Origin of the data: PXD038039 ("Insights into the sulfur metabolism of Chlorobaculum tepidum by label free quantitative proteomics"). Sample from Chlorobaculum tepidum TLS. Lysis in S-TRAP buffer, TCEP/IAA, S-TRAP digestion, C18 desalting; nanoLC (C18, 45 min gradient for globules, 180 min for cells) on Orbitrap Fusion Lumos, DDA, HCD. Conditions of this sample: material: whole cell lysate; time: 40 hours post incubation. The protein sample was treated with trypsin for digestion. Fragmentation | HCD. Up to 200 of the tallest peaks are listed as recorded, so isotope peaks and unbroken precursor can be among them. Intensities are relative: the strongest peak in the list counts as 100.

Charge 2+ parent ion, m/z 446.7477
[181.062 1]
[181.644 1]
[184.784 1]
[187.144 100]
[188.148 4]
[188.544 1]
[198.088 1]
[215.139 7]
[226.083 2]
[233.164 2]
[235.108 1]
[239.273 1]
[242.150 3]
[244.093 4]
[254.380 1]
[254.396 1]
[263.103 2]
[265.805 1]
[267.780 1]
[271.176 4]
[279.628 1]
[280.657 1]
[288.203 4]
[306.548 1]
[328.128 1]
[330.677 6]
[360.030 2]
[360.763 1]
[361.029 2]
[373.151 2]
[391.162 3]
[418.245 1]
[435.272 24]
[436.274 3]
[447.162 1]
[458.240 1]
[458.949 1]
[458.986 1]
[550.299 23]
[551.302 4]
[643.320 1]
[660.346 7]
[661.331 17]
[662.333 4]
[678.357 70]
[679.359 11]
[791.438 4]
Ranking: {"TLQDFLR": "99%"}
Modifications: none | Mass error: -0.6 ppm | Explained intensity: 91% | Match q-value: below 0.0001 | From protein: Beta sliding clamp (dnaN, Q8KGG7) | Position in protein: 73-79 | Protein's organism: Chlorobaculum tepidum
Matched peaks:
* 288.203 = y(2) +LR
* 435.272 = y(3) +F
* 550.299 = y(4) +D
* 678.357 = y(5) +Q
* 791.438 = y(6) +L
* 215.139 = b(2) +TL
* 271.176 = y(2)-NH3
* 418.245 = y(3)-NH3
* 660.346 = y(5)-H2O
* 661.331 = y(5)-NH3
* 330.677 = y(5)-H2O²⁺
* 187.144 = a(2)
* 235.108 = int. DF-CO
* 242.150 = int. LQ
* 244.093 = int. QD
* 263.103 = int. DF
* 391.162 = int. QDF
* 188.148 = a(2) isotope
* 436.274 = y(3) isotope
* 551.302 = y(4) isotope
* 662.333 = y(5)-NH3 isotope
* 679.359 = y(5) isotope